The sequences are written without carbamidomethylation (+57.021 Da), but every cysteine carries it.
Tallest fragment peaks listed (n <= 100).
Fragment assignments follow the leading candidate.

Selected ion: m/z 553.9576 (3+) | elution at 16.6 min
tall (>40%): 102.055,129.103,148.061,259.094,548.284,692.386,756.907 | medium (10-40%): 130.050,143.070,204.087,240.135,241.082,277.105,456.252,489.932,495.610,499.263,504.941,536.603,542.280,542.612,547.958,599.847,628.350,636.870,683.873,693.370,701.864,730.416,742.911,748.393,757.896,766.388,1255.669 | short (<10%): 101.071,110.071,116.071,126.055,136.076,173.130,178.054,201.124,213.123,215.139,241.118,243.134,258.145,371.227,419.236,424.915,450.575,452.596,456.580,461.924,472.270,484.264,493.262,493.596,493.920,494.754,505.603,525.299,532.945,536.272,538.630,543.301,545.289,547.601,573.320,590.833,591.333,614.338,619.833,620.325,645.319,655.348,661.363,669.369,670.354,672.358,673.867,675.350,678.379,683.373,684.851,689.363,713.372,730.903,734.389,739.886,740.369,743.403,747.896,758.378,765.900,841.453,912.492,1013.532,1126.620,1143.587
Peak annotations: 101.071 [imm(Q)], 102.055 [imm(E)], 130.050 [y1-H2O], 148.061 [y1], 215.139 [int. LT], 240.135 [b2-H2O], 241.118 [b2-NH3], 243.134 [int. EL], 258.145 [b2], 259.094 [y2-H2O], 277.105 [y2], 371.227 [b3], 472.270 [b4], 494.754 [y8 2+], 525.299 [b5-H2O], 547.958 [parent-H2O 3+], 548.284 [parent-NH3 3+], 590.833 [b10-H2O 2+], 591.333 [b10-NH3 2+], 599.847 [b10 2+], 619.833 [b11-NH3 2+], 628.350 [b11 2+], 645.319 [y11 2+], 672.358 [b6], 683.373 [b12-H2O 2+], 683.873 [b12-NH3 2+], 692.386 [b12 2+], 701.864 [y12 2+], 747.896 [b13-H2O 2+], 748.393 [b13-NH3 2+], 756.907 [b13 2+], 766.388 [y13 2+]
Hits:
1) KELTAEKRLEGQEE | almost certain, 99%
Formula: C69H118N20O27; Share of listed intensity explained: 53%; Backbone bonds with an ion: 9 of 13; Organism: Homo sapiens

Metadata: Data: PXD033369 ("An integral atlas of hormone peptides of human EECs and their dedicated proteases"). Sampled organism(s): Homo sapiens. Human ileum-derived organoids with doxycycline-inducible NEUROG3 were differentiated into enteroendocrine cells to study prohormone processing. CRISPR-Cas9 knockouts of hormone-processing proteases (PCSK1, PCSK2, PCSK1/PCSK2, CPE, CPB1 and others) were compared with parental and wild-type sibling clones by peptidomics of intracellular lysates and stimulated secretomes, in technical triplicates. Recorded for this sample: genotype: wild type. Enzyme field: none; sample not digested. Analysis was carried out on Orbitrap Exploris 480.